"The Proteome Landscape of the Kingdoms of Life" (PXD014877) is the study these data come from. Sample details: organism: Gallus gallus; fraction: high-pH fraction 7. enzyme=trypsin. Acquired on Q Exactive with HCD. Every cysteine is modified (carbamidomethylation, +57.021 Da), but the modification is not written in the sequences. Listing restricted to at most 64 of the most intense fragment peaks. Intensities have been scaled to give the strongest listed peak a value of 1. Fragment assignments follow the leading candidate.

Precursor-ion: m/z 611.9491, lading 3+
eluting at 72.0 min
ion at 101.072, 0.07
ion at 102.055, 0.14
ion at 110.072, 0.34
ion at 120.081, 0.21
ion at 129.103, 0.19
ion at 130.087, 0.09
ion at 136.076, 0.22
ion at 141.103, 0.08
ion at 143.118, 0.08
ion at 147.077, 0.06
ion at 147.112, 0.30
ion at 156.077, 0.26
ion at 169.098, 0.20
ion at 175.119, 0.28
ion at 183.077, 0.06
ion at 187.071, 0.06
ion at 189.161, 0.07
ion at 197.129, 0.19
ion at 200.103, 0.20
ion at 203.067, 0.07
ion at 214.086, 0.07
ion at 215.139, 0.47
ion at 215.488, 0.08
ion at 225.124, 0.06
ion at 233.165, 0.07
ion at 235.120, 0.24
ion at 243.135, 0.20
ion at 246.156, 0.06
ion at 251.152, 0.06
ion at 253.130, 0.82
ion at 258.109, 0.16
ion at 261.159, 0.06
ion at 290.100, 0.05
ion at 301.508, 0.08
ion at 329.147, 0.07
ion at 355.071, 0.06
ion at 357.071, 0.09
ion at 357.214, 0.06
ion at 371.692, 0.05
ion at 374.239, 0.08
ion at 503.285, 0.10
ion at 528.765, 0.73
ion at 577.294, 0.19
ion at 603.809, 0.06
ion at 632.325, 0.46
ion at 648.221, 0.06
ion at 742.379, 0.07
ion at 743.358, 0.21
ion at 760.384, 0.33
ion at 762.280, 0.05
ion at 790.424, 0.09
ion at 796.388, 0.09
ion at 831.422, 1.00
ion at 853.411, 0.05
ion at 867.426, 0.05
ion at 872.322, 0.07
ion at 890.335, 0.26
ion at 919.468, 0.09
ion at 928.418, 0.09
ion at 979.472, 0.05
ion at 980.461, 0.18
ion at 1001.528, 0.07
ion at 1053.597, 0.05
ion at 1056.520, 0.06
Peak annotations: y1 +K (147.112); y3 +QV (374.239); y4 +E (503.285); y5 +E (632.325); y6 +Q (760.384); y7 +A (831.422); y9 +GI (1001.528); b2 +EL (243.135); b7 (762.280); b9 +AG (890.335); y1-18 (129.103); y1-17 (130.087); y3-17 (357.214); y6-18 (742.379); y6-17 (743.358); y6-18(2+) (371.692); b2-18 (225.124); b9-18 (872.322); a1 (102.055); a2 (215.139); int. SDS (290.100); int. AQE (329.147); immonium Q (101.072)
Candidate: ELSDSDDAGIAQEEQVK
Probability: 0.99
Alternative assignments: none
PTMs: none; Formula: C74H120N20O34; Mass error: -1.1 ppm; Bonds covered: 10 of 16; Measured neutral mass: 1832.825 Da; Order not shown by the fragments: E1-L2, S3-D7, Q15-V16